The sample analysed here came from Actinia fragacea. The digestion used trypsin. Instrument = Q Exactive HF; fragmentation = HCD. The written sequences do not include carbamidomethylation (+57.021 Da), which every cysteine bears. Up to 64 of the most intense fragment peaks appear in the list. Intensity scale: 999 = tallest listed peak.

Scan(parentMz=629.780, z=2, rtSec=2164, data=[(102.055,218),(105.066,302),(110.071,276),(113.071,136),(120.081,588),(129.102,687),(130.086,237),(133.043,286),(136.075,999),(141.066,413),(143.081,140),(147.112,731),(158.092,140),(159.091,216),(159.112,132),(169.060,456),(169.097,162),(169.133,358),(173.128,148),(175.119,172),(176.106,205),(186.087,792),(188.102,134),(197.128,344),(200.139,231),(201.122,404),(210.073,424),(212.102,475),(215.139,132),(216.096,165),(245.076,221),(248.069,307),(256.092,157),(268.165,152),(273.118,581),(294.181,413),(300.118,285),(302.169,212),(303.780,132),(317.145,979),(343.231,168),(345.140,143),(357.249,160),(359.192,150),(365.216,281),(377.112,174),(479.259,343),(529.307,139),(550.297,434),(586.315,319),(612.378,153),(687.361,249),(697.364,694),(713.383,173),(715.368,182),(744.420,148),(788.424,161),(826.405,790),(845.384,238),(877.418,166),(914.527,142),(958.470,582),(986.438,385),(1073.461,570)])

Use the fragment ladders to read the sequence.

A precursor at m/z 629.780 with charge 2+ means a neutral mass of 1257.545 Da.

y ladder (C-terminus first), start = water + proton (19.018):
y1 147.112: +128.094 = K
y2 294.181: +147.069 = F
y3 365.216: +71.035 = A
y4 479.259: +114.043 = N
y5 550.297: +71.038 = A
y6 697.364: +147.067 = F
y7 826.405: +129.041 = E
y8 986.438: +160.033 = C(+57.02)
y9 1073.461: +87.023 = S
How far from the last y ion to MH+? 185.09 = tentatively A + N, or G + Q, order unknown

Here is the b series, read from the N-terminus and starting from a proton (1.007):
b2 186.087: +185.080 = tentatively A + N, or G + Q, order unknown
b3 273.118: +87.031 = S

Putting the steps together: [gap 185.080]SCEFANAFK. This is not a full sequence.

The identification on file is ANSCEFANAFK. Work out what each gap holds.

AN accounts for the 185.080 gap (calc. 185.080).
Whole peptide: calculated 1257.545 Da, measured 1257.545.

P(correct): 99%
Explained peaks: 147.112 is y(1), 294.181 is y(2), 365.216 is y(3), 479.259 is y(4), 550.297 is y(5), 697.364 is y(6), 826.405 is y(7), 986.438 is y(8), 1073.461 is y(9), 186.087 is b(2), 273.118 is b(3), 129.102 is y(1)-H2O, 130.086 is y(1)-NH3, 169.060 is b(2)-NH3, 256.092 is b(3)-NH3, 158.092 is a(2), 377.112 is internal-SCE, 102.055 is immonium E, 120.081 is immonium F, 133.043 is immonium C(cam)